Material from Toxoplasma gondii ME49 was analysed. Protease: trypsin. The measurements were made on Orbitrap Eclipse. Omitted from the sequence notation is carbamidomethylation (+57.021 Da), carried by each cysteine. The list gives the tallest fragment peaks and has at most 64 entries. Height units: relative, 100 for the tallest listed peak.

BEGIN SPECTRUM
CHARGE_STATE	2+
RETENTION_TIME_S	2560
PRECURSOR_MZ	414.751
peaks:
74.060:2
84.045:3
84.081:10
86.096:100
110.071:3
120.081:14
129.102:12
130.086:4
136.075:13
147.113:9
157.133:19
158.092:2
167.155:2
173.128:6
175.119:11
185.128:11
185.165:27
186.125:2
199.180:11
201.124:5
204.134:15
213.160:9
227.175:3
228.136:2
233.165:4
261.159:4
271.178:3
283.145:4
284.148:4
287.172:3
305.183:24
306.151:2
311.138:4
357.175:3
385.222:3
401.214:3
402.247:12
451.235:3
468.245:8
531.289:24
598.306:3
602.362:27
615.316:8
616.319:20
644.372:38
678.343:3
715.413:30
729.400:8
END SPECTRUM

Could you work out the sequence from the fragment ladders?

The neutral mass of the precursor (m/z 414.751, 2+) is 827.487 Da.

The y-ion series, read from the C-terminus, with a start of 19.018 (water plus a proton):
y1 175.119: +156.101 = R
y3 402.247: +227.128 = maybe A + R, or L/I + N, or Q + V; order not shown
y4 531.289: +129.042 = E
y5 644.372: +113.083 = L/I
y6 715.413: +71.041 = A
From the last y ion to the intact peptide (MH+): 113.08 = L/I

Together the steps give LALE<227.128>R, with each open stretch written as its mass. I and L are not distinguished.

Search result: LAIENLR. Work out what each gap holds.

227.128 = NL (calculated 227.127)
Calculated mass 827.487 Da; observed 827.487 Da.

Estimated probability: 0.99
Peak identities:
86.10 → immonium L/I
644.37 → y5
715.41 → y6
531.29 → y4
157.13 → a2
402.25 → y3
185.13 → b2
175.12 → y1
84.05 → immonium E-H2O
271.18 → y2-NH3
357.18 → internal IEN
385.22 → y3-NH3
228.14 → internal NL
158.09 → y1-NH3